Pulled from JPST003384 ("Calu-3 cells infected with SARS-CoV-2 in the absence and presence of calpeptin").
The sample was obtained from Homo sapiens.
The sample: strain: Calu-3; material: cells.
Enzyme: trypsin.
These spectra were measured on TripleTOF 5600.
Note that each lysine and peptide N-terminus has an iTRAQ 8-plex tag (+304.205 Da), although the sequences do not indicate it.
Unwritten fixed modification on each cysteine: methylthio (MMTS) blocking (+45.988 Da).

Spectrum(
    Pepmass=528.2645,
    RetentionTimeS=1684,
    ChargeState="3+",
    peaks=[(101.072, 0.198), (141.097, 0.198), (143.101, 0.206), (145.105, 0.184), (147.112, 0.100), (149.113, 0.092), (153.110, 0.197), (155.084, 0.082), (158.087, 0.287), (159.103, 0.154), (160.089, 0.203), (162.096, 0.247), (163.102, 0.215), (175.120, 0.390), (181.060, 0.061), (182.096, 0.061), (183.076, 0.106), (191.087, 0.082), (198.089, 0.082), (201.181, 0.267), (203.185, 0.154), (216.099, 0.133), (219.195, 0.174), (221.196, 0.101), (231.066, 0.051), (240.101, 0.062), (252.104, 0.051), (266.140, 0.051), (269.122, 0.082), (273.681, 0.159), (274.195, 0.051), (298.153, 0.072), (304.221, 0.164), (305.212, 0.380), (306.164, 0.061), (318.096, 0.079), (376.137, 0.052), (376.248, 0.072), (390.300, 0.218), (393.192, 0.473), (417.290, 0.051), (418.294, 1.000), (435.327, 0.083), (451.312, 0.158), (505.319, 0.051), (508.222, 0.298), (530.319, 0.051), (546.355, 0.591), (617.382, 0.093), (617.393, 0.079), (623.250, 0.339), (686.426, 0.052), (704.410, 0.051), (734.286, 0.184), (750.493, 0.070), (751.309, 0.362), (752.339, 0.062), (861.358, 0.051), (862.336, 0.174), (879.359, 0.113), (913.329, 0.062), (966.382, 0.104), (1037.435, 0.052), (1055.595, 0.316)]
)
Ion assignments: y1+ at 175.120 | y2+ at 306.164 | y3+ at 393.192 | y4+ at 508.222 | y5+ at 623.250 | y6+ at 751.309 | y7+ at 879.359 | y8+ at 966.382 | y9+ at 1037.435 | b1+ at 418.294 | b2+ at 546.355 | b3+ at 617.393 | y6-NH3+ at 734.286 | y7-H2O+ at 861.358 | y7-NH3+ at 862.336 | b4-H2O+ at 686.426 | a1+ at 390.300 | internal-SQ-H2O at 198.089 | internal-SQ at 216.099 | internal-DDS at 318.096 | immonium Q at 101.072 | intact tag at 305.212
Best hit: IQASQQDDSMR, confident
Modifications: only the fixed ones | Elemental formula: C56[13C]7H107N20[15N]O24S | Precursor mass error: -0.4 ppm | Share of listed intensity explained: 52% | Organism: Homo sapiens | Order not shown by the fragments: none